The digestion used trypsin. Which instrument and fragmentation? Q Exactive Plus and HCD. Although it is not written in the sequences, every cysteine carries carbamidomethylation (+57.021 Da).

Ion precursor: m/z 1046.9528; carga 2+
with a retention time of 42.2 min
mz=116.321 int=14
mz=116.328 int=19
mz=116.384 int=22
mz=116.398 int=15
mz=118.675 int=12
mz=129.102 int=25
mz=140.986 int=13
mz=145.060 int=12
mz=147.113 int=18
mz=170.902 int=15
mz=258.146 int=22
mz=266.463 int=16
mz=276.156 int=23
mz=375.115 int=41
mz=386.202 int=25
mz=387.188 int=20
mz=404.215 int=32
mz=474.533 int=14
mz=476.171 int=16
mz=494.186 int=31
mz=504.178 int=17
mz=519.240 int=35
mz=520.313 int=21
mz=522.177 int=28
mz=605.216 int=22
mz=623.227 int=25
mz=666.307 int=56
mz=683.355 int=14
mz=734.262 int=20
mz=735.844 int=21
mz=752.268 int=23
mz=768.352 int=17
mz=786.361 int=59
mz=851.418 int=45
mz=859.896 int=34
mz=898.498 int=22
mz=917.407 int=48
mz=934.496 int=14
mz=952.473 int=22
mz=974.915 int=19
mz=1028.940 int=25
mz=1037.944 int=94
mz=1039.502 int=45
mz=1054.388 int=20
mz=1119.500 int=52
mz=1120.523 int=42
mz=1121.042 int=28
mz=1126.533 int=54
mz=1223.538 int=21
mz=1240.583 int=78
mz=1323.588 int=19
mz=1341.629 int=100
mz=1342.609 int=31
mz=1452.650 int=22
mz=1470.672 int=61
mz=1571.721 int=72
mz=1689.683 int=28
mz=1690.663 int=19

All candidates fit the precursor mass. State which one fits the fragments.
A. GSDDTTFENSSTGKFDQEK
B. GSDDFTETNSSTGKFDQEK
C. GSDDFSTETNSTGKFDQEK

Answer: B (GSDDFTETNSSTGKFDQEK). How many b and y ions does each candidate match? 18 for A, 25 for B and 18 for C.

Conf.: 99%
Peak identities: 147.113 y1; 276.156 y2; 404.215 y3; 519.240 y4; 666.307 y5; 851.418 y7; 952.473 y8; 1039.502 y9; 1126.533 y10; 1240.583 y11; 1341.629 y12; 1470.672 y13; 735.844 y13²⁺; 1571.721 y14; 786.361 y14²⁺; 859.896 y15²⁺; 917.407 y16²⁺; 974.915 y17²⁺; 145.060 b2; 375.115 b4; 522.177 b5; 623.227 b6; 752.268 b7; 1054.388 b10; 1689.683 b16; 129.102 y1-H2O; 258.146 y2-H2O; 386.202 y3-H2O; 387.188 y3-NH3; 1223.538 y11-NH3; 1452.650 y13-H2O; 504.178 b5-H2O; 605.216 b6-H2O; 734.262 b7-H2O; 494.186 a5; 1037.944 precursor-H2O²⁺